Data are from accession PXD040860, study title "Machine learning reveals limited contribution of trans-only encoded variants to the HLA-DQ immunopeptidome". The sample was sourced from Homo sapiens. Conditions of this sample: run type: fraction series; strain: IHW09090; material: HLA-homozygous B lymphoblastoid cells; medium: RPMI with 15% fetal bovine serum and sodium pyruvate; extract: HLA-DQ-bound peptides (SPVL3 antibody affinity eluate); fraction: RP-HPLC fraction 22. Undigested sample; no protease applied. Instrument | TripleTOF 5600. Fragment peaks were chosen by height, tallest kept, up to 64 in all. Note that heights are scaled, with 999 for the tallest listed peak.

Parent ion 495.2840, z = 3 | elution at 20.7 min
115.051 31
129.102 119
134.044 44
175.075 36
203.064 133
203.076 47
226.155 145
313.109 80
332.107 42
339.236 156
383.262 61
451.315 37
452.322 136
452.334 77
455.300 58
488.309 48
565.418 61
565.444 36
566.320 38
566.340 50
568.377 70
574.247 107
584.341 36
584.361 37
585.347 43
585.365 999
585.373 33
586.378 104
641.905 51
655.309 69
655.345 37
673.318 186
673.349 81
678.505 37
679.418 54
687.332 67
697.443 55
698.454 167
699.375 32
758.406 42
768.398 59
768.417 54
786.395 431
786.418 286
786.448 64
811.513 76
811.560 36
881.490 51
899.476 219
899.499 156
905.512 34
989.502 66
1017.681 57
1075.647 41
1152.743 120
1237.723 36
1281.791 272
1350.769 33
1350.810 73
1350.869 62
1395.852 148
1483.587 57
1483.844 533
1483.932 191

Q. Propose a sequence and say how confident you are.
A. SDEGGKVLLPKLID
Conf.: 99%
Other possibilities: n/a

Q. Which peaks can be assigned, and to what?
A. y5 = 585.365 | parent = 1483.844 | b8 = 786.395 | y12 = 1281.791 | b9 = 899.476 | b7 = 673.318 | y6 = 698.454 | PK internal = 226.155 | LLPK internal = 452.322 | b2 = 203.064 | y11 = 1152.743 | b6 = 574.247 | y7 = 811.513 | b13 = 1350.810 | b7-18 = 655.309 | b8-18 = 768.398 | b9-18 = 881.490 | y4 = 488.309 | y1 = 134.044 | b3 = 332.107 | a8 = 758.406 | b12 = 1237.723 | GG internal = 115.051

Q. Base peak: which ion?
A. Identity of m/z 585.365: y5 - the last 5 residues (PKLID), charge 1+.